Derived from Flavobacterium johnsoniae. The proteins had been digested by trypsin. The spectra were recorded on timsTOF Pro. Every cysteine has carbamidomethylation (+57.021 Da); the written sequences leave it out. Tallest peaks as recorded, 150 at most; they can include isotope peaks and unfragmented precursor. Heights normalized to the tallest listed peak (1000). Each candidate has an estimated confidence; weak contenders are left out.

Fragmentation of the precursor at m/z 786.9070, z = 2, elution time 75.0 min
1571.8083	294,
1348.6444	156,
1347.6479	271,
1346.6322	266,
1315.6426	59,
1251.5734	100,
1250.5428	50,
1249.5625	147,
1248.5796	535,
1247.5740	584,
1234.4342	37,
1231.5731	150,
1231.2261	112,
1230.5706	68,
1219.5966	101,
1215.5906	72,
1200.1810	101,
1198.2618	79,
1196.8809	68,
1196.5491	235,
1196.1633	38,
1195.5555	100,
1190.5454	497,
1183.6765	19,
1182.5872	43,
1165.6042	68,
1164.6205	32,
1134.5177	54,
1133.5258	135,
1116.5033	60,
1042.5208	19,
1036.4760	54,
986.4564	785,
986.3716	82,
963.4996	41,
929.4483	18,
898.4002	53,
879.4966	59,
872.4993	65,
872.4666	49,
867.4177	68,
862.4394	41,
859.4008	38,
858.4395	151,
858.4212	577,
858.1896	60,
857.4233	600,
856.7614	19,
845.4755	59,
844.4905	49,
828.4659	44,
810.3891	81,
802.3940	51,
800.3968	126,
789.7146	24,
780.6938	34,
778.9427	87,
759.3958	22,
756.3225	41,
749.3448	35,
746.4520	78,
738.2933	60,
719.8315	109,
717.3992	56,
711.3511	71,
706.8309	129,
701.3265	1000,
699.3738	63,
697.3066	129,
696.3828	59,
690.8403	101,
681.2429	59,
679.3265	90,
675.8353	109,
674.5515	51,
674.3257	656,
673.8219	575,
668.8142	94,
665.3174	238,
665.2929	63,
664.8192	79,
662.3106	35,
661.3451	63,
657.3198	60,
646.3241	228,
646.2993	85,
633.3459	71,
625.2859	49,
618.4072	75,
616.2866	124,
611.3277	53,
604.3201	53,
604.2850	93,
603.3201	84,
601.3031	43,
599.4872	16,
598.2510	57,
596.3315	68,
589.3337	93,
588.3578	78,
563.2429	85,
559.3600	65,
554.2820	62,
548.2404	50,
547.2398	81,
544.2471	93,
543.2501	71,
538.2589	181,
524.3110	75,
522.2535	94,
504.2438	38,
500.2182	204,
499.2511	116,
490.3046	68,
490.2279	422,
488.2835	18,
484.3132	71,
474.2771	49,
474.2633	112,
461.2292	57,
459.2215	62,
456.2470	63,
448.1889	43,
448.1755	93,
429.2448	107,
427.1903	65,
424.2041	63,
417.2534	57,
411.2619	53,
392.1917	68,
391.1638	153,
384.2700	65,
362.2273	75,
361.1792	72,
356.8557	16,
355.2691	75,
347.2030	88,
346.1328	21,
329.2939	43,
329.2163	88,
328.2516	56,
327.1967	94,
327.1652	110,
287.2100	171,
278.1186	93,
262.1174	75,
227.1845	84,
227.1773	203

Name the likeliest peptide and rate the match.
LIVGGFEGVYEFSR (0.99)

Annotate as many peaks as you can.
y5+	701.3265
y8+	986.4564
y12++ isotope	674.3257
y7+	857.4233
y11+	1247.5740
y7+ isotope	858.4212
y12++	673.8219
y11+ isotope	1248.5796
y10+	1190.5454
y12+	1346.6322
y12-NH3++	665.3174
b2+	227.1773
y4+	538.2589
int(GGFE)	391.1638
y9+	1133.5258
y6+	800.3968
y12-H2O++	664.8192
int(GGF)	262.1174
y3-NH3+	392.1917
b9+	872.4993
y9-NH3+	1116.5033
a9+	844.4905